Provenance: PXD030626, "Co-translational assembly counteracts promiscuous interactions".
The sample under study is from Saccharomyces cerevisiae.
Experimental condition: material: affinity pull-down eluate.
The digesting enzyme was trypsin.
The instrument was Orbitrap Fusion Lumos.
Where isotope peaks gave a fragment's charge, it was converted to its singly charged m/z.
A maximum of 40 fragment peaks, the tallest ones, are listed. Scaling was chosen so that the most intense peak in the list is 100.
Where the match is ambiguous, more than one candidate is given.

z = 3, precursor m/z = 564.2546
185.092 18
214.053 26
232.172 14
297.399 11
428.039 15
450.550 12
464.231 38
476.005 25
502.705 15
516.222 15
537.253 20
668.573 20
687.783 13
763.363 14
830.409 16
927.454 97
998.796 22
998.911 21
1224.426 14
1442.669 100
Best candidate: TM[Oxidation]SQYHPSSSHDVAK, probability 0.90
Modifications: oxidation on M2; Calculated monoisotopic mass: 1689.7417 Da; Explained intensity: 54%; Cleavages seen: 3 of 14; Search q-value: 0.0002; Observed mass: 1689.742 Da; Order taken from the database: T1-M2, S3-H6, S8-K15
Annotation: y13 (1442.669) | y9 (927.454) | y9++ (464.231) | b2-CH4SO (185.092) | y8 (830.409) | int. SQYH (516.222)